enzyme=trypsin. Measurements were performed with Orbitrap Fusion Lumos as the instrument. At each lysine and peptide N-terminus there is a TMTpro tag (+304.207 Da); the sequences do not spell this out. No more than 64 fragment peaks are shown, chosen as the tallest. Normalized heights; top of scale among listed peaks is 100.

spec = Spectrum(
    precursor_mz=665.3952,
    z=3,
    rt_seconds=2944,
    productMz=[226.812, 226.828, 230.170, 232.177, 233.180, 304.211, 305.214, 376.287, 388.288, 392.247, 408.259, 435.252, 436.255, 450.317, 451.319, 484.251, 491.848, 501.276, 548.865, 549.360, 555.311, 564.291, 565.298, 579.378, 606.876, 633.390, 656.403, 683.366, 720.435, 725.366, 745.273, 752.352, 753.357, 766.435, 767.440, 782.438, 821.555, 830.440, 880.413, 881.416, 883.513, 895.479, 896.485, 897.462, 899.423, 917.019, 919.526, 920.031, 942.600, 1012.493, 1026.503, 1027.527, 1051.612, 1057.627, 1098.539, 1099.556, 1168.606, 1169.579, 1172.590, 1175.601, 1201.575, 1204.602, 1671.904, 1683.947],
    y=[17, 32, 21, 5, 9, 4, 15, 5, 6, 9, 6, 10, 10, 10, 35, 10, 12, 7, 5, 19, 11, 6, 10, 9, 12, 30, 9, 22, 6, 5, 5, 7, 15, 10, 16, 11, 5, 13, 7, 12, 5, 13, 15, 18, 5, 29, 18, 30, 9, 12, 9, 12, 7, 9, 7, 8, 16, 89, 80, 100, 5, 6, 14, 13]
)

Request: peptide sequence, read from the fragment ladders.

A precursor at m/z 665.3952 with charge 3+ means a neutral mass of 1993.164 Da.

For the b series, read from the N-terminus and start from a proton (1.007):
b1 392.247: +391.240 = S with the terminal +304.21
b2 555.311: +163.064 = Y
b3 683.366: +128.055 = Q
b4 782.438: +99.072 = V
b5 897.462: +115.024 = possibly D
b6 1012.493: +115.031 = D
Delta mass, final b ion to full peptide (MH+ minus water): 963.67 = an unread stretch

That gives SYQV{115.024}D{963.67}; these steps do not settle the rest.

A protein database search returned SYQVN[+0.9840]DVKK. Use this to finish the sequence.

The gap of 115.024 is N[+0.9840], calculated 115.027.
The gap of 963.67 is VK[+304.2071]K[+304.2071], calculated 963.673.
Its calculated mass is 1993.167 Da, and the precursor gives 1993.164.

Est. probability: 99%
Fragment assignments:
* 451.319 = y1
* 683.366 = b3
* 549.360 = y4(2+)
* 897.462 = b5
* 305.214 = tag ion
* 491.848 = y3(2+)
* 1012.493 = b6
* 606.876 = y5(2+)
* 782.438 = b4
* 555.311 = b2
* 392.247 = b1
* 656.403 = y6(2+)
* 720.435 = y7(2+)